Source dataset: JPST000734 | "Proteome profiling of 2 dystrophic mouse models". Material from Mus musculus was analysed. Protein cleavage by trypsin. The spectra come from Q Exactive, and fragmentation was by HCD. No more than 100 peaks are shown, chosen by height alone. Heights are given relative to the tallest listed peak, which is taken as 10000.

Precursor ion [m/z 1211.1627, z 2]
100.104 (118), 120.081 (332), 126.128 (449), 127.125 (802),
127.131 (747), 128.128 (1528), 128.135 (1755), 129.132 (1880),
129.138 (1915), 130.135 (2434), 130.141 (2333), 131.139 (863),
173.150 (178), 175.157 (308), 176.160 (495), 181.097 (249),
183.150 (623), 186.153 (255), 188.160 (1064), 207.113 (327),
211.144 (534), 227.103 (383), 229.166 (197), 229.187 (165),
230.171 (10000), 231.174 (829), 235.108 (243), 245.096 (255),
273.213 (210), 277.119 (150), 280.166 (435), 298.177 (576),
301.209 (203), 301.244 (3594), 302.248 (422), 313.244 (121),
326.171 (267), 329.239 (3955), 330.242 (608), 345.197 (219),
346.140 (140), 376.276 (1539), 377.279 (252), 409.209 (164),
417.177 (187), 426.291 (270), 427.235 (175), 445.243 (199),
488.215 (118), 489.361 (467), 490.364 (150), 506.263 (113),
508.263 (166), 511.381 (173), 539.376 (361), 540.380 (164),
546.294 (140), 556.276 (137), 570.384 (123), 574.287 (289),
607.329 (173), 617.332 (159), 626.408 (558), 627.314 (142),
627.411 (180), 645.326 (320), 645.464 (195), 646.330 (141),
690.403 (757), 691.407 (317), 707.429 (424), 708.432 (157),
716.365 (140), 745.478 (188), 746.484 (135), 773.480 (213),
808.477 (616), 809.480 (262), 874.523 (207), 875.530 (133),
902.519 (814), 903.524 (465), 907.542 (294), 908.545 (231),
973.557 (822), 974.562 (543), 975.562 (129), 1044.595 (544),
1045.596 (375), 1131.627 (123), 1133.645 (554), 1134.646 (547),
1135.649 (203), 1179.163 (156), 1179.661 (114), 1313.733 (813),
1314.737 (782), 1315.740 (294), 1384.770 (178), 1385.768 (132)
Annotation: 230.171 cleaved tag; 329.239 b1; 301.244 a1; 130.135 tag reporter; 130.141 tag reporter; 129.138 tag reporter; 129.132 tag reporter; 128.135 tag reporter; 376.276 y1; 128.128 tag reporter; 131.139 tag reporter; 231.174 cleaved tag iso1; 973.557 b7; 902.519 b6; 1313.733 y9-CH4SO; 127.125 tag reporter; 1314.737 y9-CH4SO iso1; 690.403 y3-NH3; 127.131 tag reporter; 183.150 internal PL-CO; 808.477 y4; 330.242 b1 iso1; 298.177 internal PLS; 626.408 b4; 1133.645 y7; 1134.646 y7 iso1; 1044.595 b8; 974.562 b7 iso1; 211.144 internal PL; 489.361 y2; 903.524 b6 iso1; 126.128 tag reporter; 280.166 internal PLS-H2O; 707.429 y3; 302.248 a1 iso1; 227.103 internal PE; 1045.596 b8 iso1; 539.376 b3; 120.081 imm(F); 207.113 internal SF-CO; 645.326 internal PLSFEA; 691.407 y3-NH3 iso1; 907.542 y5; 1315.740 y9-CH4SO iso2; 574.287 internal PLSFE; 426.291 b2; 326.171 internal PEV; 809.480 y4 iso1; 245.096 internal PM[Oxidation]; 377.279 y1 iso1; 235.108 internal SF; 908.545 y5 iso1; 773.480 b5; 874.523 a6; 1135.649 y7 iso2; 445.243 internal PLSF; 745.478 a5; 627.411 b4 iso1; 1384.770 y10-CH4SO; 511.381 a3; 540.380 b3 iso1; 708.432 y3 iso1; 1179.163 p-CH4SO²⁺; 490.364 y2 iso1; 277.119 internal FE; 646.330 internal PLSFEA iso1; 746.484 a5 iso1; 875.530 a6 iso1; 1385.768 y10-CH4SO iso1; 975.562 b7 iso2; 1179.661 p-CH4SO²⁺ iso1
Best match: [TMT6plex]-VPLSFEAAPM[Oxidation]PEVTW[Dioxidation]LK[TMT6plex]
Confidence: 80%
Could also be: [TMT6plex]-VPLSFEAAP[Oxidation]MPEVTW[Dioxidation]LK[TMT6plex] (5%)
Too few site-determining ions to place the modification firmly.
From protein: Immunoglobulin-like and fibronectin type III domain-containing protein 1 (Igfn1, Q3KNY0); Neutral mass: 2420.311 Da